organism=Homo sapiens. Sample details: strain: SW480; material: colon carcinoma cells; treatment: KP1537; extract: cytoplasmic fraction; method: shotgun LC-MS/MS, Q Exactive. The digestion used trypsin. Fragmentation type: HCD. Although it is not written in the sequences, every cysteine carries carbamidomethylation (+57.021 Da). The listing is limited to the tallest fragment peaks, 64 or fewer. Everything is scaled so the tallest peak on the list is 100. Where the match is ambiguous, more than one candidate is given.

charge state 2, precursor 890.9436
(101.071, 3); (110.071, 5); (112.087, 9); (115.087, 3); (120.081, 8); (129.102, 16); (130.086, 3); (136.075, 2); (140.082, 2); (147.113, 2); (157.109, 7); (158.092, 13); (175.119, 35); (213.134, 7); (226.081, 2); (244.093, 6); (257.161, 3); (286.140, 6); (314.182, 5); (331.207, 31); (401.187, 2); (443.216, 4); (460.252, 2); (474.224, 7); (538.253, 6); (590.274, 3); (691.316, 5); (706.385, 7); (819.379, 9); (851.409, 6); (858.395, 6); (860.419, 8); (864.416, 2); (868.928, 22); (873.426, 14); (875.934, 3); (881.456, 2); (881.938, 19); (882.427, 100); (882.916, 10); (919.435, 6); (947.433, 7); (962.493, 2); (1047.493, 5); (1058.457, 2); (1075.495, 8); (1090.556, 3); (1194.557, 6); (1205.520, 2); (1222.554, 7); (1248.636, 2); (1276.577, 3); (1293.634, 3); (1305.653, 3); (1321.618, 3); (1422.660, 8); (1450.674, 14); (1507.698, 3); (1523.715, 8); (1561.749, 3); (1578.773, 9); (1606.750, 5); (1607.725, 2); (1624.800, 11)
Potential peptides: {"RTSMGGTQQQFVEGVR": "near certain"}
Mods: none; Formula: C73H121N25O25S; Bonds covered: 14 of 15; Neutral mass: 1779.873 Da; Stretches of unproven order: S3-M4
Fragment annotation:
(101.071, 3) Imm-Q; (110.071, 5) ?; (112.087, 9) Imm-R-NH3; (115.087, 3) ?; (120.081, 8) Imm-F; (129.102, 16) ?; (130.086, 3) ?; (136.075, 2) ?; (140.082, 2) ?; (147.113, 2) ?; (157.109, 7) y1-H2O; (158.092, 13) y1-NH3; (175.119, 35) y1; (213.134, 7) ?; (226.081, 2) ?; (244.093, 6) ?; (257.161, 3) y2-NH3; (286.140, 6) int. VEG; (314.182, 5) y3-NH3; (331.207, 31) y3; (401.187, 2) b8-H2O++; (443.216, 4) ?; (460.252, 2) y4; (474.224, 7) b9++; (538.253, 6) b10++; (590.274, 3) b6; (691.316, 5) b7; (706.385, 7) y6; (819.379, 9) b8; (851.409, 6) ?; (858.395, 6) ?; (860.419, 8) ?; (864.416, 2) ?; (868.928, 22) ?; (873.426, 14) ?; (875.934, 3) ?; (881.456, 2) ?; (881.938, 19) precursor-H2O++; (882.427, 100) precursor-NH3++; (882.916, 10) ?; (919.435, 6) a9; (947.433, 7) b9; (962.493, 2) y8; (1047.493, 5) a10; (1058.457, 2) b10-NH3; (1075.495, 8) b10; (1090.556, 3) y9; (1194.557, 6) ?; (1205.520, 2) b11-NH3; (1222.554, 7) b11; (1248.636, 2) y11; (1276.577, 3) ?; (1293.634, 3) a12; (1305.653, 3) y12; (1321.618, 3) b12; (1422.660, 8) ?; (1450.674, 14) b13; (1507.698, 3) b14; (1523.715, 8) y14; (1561.749, 3) ?; (1578.773, 9) a15; (1606.750, 5) b15; (1607.725, 2) y15-NH3; (1624.800, 11) y15